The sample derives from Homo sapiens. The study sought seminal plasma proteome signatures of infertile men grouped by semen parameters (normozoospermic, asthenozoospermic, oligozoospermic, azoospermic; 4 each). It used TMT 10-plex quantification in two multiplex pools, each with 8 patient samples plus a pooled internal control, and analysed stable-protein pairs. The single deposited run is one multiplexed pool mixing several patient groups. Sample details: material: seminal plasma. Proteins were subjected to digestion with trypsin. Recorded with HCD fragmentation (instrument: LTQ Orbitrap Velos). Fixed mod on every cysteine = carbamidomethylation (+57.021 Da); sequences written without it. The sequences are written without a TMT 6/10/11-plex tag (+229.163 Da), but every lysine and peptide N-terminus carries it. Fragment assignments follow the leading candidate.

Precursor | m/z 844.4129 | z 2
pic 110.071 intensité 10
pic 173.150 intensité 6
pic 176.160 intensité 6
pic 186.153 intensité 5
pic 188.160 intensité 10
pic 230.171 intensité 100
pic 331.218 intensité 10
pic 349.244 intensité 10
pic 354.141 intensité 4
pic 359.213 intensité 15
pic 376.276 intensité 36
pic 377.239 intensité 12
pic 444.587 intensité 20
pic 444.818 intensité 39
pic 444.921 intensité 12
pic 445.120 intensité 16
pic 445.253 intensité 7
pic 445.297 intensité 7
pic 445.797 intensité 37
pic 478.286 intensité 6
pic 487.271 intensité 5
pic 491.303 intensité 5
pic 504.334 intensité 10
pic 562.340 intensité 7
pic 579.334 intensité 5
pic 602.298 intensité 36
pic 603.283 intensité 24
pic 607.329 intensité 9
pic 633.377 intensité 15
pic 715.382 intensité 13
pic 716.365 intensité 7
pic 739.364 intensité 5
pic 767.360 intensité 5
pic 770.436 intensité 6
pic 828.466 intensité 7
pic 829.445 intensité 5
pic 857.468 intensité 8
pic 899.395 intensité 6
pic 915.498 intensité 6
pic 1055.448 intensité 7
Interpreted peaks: [(230.171, "tag ion"), (349.244, "a1"), (376.276, "y1"), (377.239, "b1"), (478.286, "b2"), (491.303, "y2"), (562.340, "y3"), (579.334, "a3"), (607.329, "b3"), (633.377, "y4"), (739.364, "a4"), (767.360, "b4"), (1055.448, "b6")]
Peptide call: FTECCQAADK
Reliability: 0.99
Lower-ranked matches: none found
Modified residues: only the fixed ones | Elemental formula: C65[13C]8H116N16[15N]2O23S2 | Mass error: +0.1 ppm | Bonds covered: 8 of 9 | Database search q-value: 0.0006 | Observed mass: 1686.811 Da | Specificity: one end was not made by the enzyme